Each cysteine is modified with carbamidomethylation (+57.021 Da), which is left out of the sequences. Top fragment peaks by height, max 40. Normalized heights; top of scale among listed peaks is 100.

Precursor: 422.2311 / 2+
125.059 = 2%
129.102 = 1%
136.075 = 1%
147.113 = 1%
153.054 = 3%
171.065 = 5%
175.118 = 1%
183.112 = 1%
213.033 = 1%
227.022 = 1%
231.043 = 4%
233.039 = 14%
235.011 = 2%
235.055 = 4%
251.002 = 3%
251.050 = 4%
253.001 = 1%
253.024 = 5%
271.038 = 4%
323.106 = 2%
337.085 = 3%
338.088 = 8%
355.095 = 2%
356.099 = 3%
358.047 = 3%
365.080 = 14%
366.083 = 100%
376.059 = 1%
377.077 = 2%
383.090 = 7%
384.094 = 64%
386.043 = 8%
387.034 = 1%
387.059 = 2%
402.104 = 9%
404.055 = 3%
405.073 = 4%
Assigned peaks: no ion series assigned
Hits: no confident match
Neutral mass: 842.448 Da

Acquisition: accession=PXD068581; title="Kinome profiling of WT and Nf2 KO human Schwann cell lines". The sample was obtained from Homo sapiens. The sample: strain: hTERT ipn02.3 2lambda Schwann cell line; material: cultured Schwann cells; genotype: NF2 knockout; clone: NF2 knockout clone 3; medium: DMEM with 10% fetal bovine serum; extract: multiplexed kinase inhibitor bead (MIB) enrichment. Enzymatic digestion was performed using trypsin. Acquisition: HCD on Q Exactive HF.